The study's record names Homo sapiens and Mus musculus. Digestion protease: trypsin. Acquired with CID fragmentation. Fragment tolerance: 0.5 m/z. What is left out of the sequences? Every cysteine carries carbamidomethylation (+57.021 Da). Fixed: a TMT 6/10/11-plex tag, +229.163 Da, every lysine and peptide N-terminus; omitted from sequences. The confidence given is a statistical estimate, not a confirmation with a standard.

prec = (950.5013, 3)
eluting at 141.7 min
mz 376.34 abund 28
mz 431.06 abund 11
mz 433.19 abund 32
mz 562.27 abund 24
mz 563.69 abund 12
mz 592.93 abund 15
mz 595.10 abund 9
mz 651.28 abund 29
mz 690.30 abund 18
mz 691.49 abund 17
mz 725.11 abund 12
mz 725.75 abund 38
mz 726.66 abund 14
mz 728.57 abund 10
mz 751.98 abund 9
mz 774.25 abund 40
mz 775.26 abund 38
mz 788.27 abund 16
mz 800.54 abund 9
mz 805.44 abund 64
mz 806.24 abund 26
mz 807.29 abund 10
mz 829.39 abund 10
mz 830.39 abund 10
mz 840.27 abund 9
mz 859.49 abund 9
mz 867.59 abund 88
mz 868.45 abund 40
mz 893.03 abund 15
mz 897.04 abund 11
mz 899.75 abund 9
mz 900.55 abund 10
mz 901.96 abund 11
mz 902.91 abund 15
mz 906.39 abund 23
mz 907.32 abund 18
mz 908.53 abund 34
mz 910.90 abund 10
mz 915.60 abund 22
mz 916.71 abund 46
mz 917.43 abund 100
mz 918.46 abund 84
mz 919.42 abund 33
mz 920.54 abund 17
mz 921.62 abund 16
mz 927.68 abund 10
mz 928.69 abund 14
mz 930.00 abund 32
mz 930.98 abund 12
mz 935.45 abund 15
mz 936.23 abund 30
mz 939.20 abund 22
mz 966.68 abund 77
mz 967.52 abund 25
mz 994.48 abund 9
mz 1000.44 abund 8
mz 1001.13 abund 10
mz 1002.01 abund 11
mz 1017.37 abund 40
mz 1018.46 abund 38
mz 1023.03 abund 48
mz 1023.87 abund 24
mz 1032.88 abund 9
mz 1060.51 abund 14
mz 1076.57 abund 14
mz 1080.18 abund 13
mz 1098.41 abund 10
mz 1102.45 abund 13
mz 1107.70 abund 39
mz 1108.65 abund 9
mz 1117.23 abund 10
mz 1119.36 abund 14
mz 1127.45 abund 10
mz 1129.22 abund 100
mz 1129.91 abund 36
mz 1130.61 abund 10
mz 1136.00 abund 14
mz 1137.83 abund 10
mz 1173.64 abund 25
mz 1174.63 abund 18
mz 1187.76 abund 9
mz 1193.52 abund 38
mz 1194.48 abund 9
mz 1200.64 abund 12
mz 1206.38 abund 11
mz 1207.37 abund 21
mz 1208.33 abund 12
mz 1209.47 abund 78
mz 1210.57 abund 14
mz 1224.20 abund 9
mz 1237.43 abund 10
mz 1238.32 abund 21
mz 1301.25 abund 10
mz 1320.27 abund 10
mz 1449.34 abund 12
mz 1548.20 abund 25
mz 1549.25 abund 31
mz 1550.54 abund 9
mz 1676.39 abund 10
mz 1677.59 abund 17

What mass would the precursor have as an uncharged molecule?
It is 2848.482 Da, since (m/z − 1.00728) × 3 gives that value.

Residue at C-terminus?
Lysine (K).

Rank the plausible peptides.
* VNYWNSNVNEVQGVVIDQEGK | 99%

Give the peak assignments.
376.34 y1; 433.19 y2; 562.27 y3; 651.28 y10²⁺; 690.30 y4; 725.75 b10²⁺; 805.44 y5; 806.24 y5 iso1; 867.59 b13²⁺; 900.55 y6-H2O; 906.39 b5; 917.43 b14²⁺; 966.68 b15²⁺; 1017.37 y7; 1023.03 b16²⁺; 1107.70 b7; 1108.65 b7 iso1; 1173.64 y9; 1174.63 y9 iso1; 1209.47 b19²⁺

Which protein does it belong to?
Oxysterol-binding protein-related protein 6 (Osbpl6, Q8BXR9, Mus musculus), residues 793 to 813.

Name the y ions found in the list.
y1, y2, y3, y4, y5, y7, y9 and y10.

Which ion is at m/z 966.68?
The ion b15²⁺ accounts for m/z 966.68: the first 15 residues (VNYWNSNVNEVQGVV), charge 2+.

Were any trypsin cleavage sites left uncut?
Zero missed sites.